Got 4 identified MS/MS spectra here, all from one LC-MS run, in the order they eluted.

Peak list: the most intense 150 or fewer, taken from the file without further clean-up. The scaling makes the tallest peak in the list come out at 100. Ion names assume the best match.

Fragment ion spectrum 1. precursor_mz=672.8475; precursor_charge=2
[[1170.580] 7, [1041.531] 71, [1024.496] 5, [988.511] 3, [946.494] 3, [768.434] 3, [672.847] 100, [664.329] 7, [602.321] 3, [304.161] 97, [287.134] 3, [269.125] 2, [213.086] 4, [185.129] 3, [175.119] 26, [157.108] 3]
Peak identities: 157.108: y1-H2O+, 175.119: y1+, 185.129: AL internal, 287.134: y2-NH3+, 304.161: y2+, 664.329: precursor-NH3++, 672.847: precursor++, 768.434: b7+, 988.511: y9+, 1024.496: b10-NH3+, 1041.531: b10+, 1170.580: b11+
Best match: RAEQALVSADER
Confidence in the match: probable
Cleavages seen: 4 of 11
Order not shown by the fragments: R1-E3, Q4-V7, S8-D10

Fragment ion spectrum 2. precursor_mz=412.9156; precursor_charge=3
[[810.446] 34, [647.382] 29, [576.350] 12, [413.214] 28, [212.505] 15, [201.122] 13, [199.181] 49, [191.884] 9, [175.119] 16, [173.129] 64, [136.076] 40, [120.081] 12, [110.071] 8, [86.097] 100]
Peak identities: 86.097: immonium L/I, 136.076: immonium Y, 173.129: LS-CO internal, 175.119: y1+, 199.181: a2+, 201.122: LS internal, 576.350: y5+, 647.382: y6+, 810.446: y7+
Best match: LLSLYATATKR
Confidence in the match: probable
Cleavages seen: 4 of 10
Order not shown by the fragments: L1-L4, T7-K10

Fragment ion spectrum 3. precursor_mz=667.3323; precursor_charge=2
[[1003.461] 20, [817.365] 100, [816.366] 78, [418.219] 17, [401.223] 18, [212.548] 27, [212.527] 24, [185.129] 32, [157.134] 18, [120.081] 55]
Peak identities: 120.081: immonium F, 157.134: a2+, 185.129: b2+, 401.223: b4-H2O+, 418.219: y3+, 816.366: y7+
Best match: ALFSVPEGDGWR
Confidence in the match: probable
Cleavages seen: 3 of 11
Order not shown by the fragments: A1-L2, F3-V5, P6-D9, G10-R12

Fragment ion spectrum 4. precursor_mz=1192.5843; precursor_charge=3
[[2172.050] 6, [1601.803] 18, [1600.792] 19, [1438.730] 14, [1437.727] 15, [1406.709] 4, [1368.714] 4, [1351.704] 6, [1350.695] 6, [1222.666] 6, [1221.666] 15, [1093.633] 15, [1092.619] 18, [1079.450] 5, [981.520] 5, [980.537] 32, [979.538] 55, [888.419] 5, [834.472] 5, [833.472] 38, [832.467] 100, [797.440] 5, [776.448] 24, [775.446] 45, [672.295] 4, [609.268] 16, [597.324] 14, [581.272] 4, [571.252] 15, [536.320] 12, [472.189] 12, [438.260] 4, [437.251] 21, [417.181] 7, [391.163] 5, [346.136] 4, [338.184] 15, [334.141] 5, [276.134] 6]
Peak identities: 276.134: GAF internal, 338.184: y2+, 391.163: b4+, 437.251: y3+, 472.189: PEMN internal, 536.320: y4+, 571.252: PEMNV internal, 581.272: a6+, 597.324: PTVLAD internal, 609.268: b6+, 775.446: y7+, 776.448: y7+ iso1, 832.467: y8+, 833.472: y8+ iso1, 834.472: y8+ iso2, 888.419: b9-H2O+, 979.538: y9+, 980.537: y9+ iso1, 1092.619: y10+, 1221.666: y11+, 1222.666: y11+ iso1, 1350.695: y12+, 1351.704: y12+ iso1, 1437.727: y13+, 1438.730: y13+ iso1, 1600.792: y14+, 1601.803: y14+ iso1
Best match: DGAFFAPTVLADVTPEMNVYSEELFGPAAVVYR
Confidence in the match: probable
Cleavages seen: 13 of 32
Order not shown by the fragments: D1-F4, F5-A6, P7-V19, P27-A29, Y32-R33

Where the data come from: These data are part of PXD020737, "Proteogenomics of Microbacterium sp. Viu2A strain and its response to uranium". The specimen is from Microbacterium sp. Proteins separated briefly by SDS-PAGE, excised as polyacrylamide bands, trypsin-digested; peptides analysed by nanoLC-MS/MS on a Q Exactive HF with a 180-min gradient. Cleavage enzyme: trypsin. Measured on Q Exactive HF.